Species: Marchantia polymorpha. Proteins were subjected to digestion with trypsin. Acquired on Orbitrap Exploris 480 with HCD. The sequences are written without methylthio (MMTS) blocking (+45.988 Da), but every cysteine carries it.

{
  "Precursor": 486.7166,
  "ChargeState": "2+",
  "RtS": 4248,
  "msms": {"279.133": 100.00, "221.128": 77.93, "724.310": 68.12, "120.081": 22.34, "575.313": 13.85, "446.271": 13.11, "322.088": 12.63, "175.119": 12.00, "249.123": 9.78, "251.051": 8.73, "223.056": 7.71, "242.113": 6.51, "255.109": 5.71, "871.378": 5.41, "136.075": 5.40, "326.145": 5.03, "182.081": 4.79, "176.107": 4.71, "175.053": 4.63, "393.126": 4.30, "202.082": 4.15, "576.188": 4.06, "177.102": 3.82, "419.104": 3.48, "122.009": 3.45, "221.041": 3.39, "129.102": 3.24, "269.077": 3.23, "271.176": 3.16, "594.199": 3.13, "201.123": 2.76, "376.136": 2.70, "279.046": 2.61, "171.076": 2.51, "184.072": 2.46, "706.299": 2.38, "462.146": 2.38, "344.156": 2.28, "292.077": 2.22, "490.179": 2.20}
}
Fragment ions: 221.13 -> a2 | 724.31 -> y6 | 120.08 -> F immonium | 575.31 -> y5 | 446.27 -> y4 | 175.12 -> y1 | 249.12 -> b2 | 251.05 -> internal CE-CO | 871.38 -> y7 | 271.18 -> y2-NH3 | 279.05 -> internal CE | 706.30 -> y6-H2O
Interpretation: TFCESALR, probability 0.99
PTMs: only the fixed ones
Precursor error: -1.9 ppm
Explained intensity: 53%
Backbone bonds with an ion: 5 of 7
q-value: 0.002
Protein: MalT-like TPR region domain-containing protein (MARPO_0056s0120, A0A2R6WUZ1)
Location: 160-167
Precursor neutral mass: 971.419 Da
Order not fixed by the main ion series: S5-L7